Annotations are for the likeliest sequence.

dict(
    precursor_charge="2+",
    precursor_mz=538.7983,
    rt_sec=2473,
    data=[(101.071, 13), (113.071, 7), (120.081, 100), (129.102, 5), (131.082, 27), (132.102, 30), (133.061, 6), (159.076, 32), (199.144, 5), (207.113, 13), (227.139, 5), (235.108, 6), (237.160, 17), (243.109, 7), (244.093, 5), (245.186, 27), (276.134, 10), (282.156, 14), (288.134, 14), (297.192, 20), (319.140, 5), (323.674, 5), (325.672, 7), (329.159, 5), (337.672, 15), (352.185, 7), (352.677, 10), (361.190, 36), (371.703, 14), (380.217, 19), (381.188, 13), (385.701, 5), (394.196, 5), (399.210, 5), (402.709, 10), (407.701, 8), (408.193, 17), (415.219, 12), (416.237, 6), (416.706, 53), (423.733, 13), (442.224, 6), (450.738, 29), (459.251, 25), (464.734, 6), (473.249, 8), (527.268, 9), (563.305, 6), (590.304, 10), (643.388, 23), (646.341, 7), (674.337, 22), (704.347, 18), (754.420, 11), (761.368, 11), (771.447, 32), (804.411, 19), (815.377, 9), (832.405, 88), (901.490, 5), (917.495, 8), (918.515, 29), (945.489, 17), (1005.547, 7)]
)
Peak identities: imm. Q (101.071), imm. F (120.081), a2 (131.082), y1 (132.102), b2 (159.076), internal SF-CO (207.113), internal SF (235.108), internal NQ (243.109), y2 (245.186), internal FQ (276.134), b3-H2O (288.134), b6^2 (352.677), internal QRN (399.210), b7-H2O^2 (407.701), b7-NH3^2 (408.193), b7^2 (416.706), b8-NH3^2 (464.734), b8^2 (473.249), internal QRNQ (527.268), b5 (590.304), y5 (643.388), b6 (704.347), y6-NH3 (754.420), y6 (771.447), a7 (804.411), b7-NH3 (815.377), b7 (832.405), y7-NH3 (901.490), a8 (917.495), y7 (918.515), b8 (945.489), y8 (1005.547)
Putative IDs:
- ASFQRNQLL 99%
Modified residues: none | Molecular formula: C47H77N15O14 | Calculated monoisotopic mass: 1075.5774 Da | Precursor mass error: +4.3 ppm | Bonds covered: 8 of 8 | Source protein: Secretogranin-2 (Scg2, Q03517) | Position in protein: 28-36 | Taxon: Mus musculus | Measured neutral mass: 1075.582 Da

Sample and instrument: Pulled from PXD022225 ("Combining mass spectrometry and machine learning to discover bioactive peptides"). Taxonomy: Mus musculus. Conditions of this sample: material: brain; strain: C57BL/KS; genotype: Lepr db/+; health: lean control; time: age 15 weeks. Protease digestion: not performed. The experiment used HCD for fragmentation.